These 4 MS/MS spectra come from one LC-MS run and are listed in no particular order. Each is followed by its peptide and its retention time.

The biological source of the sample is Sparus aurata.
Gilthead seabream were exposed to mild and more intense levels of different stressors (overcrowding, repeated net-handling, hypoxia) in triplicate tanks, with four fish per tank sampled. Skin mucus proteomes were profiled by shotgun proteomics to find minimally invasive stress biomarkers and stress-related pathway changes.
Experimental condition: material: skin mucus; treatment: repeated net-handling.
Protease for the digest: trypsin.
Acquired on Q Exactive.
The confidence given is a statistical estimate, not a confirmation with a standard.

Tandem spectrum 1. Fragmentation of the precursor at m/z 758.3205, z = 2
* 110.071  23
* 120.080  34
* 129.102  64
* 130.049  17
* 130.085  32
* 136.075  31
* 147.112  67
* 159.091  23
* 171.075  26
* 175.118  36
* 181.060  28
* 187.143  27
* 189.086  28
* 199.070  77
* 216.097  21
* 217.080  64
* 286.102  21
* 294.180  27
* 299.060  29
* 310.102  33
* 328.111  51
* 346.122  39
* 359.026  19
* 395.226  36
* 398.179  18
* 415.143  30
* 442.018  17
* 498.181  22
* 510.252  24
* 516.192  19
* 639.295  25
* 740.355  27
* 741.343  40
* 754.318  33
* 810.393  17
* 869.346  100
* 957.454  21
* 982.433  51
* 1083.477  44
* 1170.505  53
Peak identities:
147.11	y(1) +K
294.18	y(2) +F
395.23	y(3) +T
510.25	y(4) +D
639.30	y(5) +E
754.32	y(6) +D
869.35	y(7) +D
982.43	y(8) +L
1083.48	y(9) +T
1170.51	y(10) +S
130.05	b(1) +(ac)-S
217.08	b(2) +S
346.12	b(3) +E
129.10	y(1)-H2O
130.09	y(1)-NH3
199.07	b(2)-H2O
328.11	b(3)-H2O
415.14	b(4)-H2O
516.19	b(5)-H2O
189.09	a(2)
120.08	immonium F
Ranking:
1. (ac)-SSESTLDDEDTFK - 0.99
Elution time: 78.6 minutes

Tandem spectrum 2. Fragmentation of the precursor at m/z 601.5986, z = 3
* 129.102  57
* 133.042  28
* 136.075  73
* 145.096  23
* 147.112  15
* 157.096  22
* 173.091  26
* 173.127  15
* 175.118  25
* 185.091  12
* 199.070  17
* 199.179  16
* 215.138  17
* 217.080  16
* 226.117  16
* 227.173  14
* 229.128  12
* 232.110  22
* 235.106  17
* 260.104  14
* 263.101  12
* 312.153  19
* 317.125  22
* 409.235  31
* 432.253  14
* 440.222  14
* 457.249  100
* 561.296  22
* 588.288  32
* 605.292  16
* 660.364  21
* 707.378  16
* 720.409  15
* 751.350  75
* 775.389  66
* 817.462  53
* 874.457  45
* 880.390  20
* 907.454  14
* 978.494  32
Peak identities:
175.12	y(1) +R
457.25	y(4) +PNA
229.13	y(4)²⁺
588.29	y(5) +M
751.35	y(6) +Y
880.39	y(7) +E
157.10	b(2) +GV
317.13	b(3) +C(cam)
440.22	y(4)-NH3
129.10	a(2)
232.11	VC(cam)-CO internal
260.10	VC(cam) internal
133.04	immonium C(cam)
136.08	immonium Y
Ranking:
1. GVC(cam)VYENTEYMPNAR - 0.99
Elution time: 75.1 minutes

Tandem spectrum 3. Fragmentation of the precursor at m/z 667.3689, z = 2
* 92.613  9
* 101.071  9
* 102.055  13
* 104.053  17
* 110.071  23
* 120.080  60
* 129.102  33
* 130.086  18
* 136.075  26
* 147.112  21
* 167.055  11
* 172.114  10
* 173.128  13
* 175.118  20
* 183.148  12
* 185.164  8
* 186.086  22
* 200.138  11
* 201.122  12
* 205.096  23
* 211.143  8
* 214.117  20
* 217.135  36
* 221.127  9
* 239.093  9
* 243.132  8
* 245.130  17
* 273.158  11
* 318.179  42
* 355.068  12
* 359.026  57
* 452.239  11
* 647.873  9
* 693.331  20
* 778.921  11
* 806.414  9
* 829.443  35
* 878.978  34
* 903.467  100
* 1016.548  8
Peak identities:
175.12	y(1) +R
693.33	y(6)
806.41	y(7) +L
903.47	y(8) +P
452.24	y(8)²⁺
1016.55	y(9) +L
205.10	b(2) +FG
318.18	b(3) +L
104.05	immonium M
120.08	immonium F
Ranking:
1. FGLLPLSMSNVR - 0.99
Elution time: 136.7 minutes

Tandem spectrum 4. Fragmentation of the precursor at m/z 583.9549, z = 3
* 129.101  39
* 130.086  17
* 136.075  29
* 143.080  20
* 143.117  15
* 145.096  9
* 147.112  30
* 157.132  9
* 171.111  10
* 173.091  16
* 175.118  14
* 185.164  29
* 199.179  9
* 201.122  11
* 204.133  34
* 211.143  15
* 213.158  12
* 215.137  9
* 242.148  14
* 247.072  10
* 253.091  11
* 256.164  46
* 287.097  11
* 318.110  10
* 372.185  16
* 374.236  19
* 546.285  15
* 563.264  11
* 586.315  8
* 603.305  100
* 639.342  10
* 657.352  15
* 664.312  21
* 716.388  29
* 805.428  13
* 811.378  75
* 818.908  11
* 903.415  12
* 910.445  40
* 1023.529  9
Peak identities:
147.11	y(1) +K
204.13	y(2) +G
374.24	y(4) +GI
546.29	y(6) +GD
603.31	y(7) +G
716.39	y(8) +L
173.09	b(2) +TA
586.32	b(6)
657.35	b(7) +A
903.42	b(9) +MD
129.10	y(1)-H2O
130.09	y(1)-NH3
639.34	b(7)-H2O
145.10	a(2)
287.10	GGDG internal
318.11	AMD internal
372.19	QTAA internal
Ranking:
1. TAIQTAAMDMLGGDGIGK - 0.99
Elution time: 130.5 minutes